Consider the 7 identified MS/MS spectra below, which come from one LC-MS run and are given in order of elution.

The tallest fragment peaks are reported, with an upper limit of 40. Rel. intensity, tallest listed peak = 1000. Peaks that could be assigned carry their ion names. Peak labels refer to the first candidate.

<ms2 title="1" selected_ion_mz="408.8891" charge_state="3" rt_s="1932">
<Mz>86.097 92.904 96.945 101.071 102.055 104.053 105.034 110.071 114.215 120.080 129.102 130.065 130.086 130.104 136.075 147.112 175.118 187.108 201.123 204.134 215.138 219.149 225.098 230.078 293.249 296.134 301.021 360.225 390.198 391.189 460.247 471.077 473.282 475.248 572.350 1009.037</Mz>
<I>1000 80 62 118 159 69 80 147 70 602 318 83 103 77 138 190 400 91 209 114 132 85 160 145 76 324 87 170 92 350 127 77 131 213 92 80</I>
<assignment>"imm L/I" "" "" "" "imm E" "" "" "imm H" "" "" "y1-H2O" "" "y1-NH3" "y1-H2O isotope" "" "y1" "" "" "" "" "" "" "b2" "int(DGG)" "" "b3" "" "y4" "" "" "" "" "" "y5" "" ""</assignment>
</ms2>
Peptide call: SHALLEVDGGVK (strong, 90%)

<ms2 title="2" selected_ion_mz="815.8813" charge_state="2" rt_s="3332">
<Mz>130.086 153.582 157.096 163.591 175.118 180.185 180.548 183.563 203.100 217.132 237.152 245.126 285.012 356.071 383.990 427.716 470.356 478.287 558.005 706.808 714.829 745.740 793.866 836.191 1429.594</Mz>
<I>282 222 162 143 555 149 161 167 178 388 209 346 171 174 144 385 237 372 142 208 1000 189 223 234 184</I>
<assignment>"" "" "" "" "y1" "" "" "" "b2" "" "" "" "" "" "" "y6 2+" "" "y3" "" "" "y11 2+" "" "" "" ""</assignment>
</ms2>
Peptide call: TTPFTNDNFDFRR (strong, 90%)

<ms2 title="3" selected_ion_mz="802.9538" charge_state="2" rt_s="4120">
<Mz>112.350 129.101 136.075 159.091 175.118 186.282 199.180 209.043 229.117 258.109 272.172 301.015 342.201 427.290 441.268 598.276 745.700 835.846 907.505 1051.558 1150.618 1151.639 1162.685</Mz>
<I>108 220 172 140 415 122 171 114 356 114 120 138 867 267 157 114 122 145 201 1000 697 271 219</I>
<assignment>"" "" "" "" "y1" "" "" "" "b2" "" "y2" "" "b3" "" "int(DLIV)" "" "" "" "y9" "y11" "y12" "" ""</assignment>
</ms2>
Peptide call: LDLIVGSGGILSHAPR (strong, 90%)

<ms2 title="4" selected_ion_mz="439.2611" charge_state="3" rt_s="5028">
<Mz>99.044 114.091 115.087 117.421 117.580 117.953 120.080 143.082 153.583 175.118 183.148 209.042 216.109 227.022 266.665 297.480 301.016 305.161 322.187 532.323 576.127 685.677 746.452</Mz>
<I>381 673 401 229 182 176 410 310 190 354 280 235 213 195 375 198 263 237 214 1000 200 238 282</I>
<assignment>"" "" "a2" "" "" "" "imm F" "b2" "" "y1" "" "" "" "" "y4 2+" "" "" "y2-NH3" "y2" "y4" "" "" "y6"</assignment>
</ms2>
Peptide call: AAAGSVLTLPIFR (strong, 90%)

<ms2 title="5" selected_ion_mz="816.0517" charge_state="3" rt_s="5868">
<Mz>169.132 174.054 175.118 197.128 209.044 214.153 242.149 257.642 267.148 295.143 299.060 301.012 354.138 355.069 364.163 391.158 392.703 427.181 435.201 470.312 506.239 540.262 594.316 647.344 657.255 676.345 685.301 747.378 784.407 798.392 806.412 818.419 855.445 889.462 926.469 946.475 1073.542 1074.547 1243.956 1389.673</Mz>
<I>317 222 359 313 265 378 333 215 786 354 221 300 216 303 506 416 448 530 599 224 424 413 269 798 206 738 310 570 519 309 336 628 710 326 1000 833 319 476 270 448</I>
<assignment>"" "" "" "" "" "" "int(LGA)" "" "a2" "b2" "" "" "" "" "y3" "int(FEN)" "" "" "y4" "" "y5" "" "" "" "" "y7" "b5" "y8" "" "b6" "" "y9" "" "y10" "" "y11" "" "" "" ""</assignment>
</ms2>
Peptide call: FFENFIAEQNM[Oxidation]LGAAAGLAAC[Carbamidomethyl]GK (very strong, 99%)

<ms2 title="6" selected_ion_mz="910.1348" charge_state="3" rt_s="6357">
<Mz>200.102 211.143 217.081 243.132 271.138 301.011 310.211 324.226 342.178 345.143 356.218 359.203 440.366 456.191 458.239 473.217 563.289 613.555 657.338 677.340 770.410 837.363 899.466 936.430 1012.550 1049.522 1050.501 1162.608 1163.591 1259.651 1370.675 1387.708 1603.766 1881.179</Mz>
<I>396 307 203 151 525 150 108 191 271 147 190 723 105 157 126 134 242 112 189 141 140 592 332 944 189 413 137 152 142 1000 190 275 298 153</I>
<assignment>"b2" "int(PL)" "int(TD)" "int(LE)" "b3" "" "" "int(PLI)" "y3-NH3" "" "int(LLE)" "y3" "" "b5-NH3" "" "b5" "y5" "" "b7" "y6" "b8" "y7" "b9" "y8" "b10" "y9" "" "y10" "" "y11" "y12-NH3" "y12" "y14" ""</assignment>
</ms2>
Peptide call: AQAMAALLELITDQPLIVC[Carbamidomethyl]NGFPSR (strong, 90%)

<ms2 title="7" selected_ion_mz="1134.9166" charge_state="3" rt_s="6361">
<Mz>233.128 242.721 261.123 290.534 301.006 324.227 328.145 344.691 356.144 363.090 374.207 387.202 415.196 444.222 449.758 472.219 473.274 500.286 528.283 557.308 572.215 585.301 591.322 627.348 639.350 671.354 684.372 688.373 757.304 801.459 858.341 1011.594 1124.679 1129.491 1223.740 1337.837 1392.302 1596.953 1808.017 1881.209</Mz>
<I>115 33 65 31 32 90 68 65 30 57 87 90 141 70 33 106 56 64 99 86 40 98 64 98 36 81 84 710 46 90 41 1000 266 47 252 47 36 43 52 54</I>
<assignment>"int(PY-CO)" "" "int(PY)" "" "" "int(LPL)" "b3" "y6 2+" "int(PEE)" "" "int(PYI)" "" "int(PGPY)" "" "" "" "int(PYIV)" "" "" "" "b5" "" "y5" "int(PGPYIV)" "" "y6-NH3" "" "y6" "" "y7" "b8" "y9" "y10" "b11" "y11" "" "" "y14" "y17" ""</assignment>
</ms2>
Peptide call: TPEEDTGQTLGFYGVGPGPYIVLPLLPPFTAR (strong, 90%)

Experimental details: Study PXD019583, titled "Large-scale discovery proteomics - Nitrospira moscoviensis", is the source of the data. The sample material stems from Nitrospira moscoviensis. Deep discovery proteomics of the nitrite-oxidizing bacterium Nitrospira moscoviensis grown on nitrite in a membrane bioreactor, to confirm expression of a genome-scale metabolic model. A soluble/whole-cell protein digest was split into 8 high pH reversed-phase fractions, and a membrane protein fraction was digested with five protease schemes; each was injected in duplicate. Conditions of this sample: run type: fraction series; strain: M-1; genome: NZ_CP011801.1; material: cells; medium: NOB mineral salts medium with nitrite; setting: membrane bioreactor, steady state; extract: soluble protein fraction, high pH reversed-phase fractionated; fraction: high pH fraction 8. The peptides result from digestion with trypsin. The instrument in this experiment was Q Exactive.